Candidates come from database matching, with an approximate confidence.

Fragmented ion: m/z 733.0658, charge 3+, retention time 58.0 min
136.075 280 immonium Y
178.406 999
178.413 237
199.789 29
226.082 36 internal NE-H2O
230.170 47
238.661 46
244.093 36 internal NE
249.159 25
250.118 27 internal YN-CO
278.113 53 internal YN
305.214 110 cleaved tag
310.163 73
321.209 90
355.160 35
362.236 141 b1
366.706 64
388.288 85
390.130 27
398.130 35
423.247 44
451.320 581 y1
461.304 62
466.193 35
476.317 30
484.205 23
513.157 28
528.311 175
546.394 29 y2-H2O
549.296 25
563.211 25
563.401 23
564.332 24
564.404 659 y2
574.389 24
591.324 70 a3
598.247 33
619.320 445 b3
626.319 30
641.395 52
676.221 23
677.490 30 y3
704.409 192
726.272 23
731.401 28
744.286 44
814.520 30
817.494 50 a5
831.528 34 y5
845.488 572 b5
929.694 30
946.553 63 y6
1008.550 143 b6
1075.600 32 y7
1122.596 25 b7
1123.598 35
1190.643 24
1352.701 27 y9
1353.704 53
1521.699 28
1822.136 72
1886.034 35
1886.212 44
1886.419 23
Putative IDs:
- (tmtpro)-GPC(cam)IIYNEDN(-nh3)GIIK(tmtpro) (prob. 70%)
Observed mass: 2196.176 Da

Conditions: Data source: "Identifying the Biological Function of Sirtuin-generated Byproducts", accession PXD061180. Source organism: Homo sapiens. The sample: strain: HCT116; material: cell lysate; extract: soluble fraction after 48-58 °C heat gradient; multiplexed treatments: water control, O-acetyl-ADP-ribose, ADP-ribose, nicotinamide, NAD, AMP (1 mM each). Enzyme used for proteolysis: trypsin. Data were collected with HCD fragmentation on Orbitrap Fusion Lumos.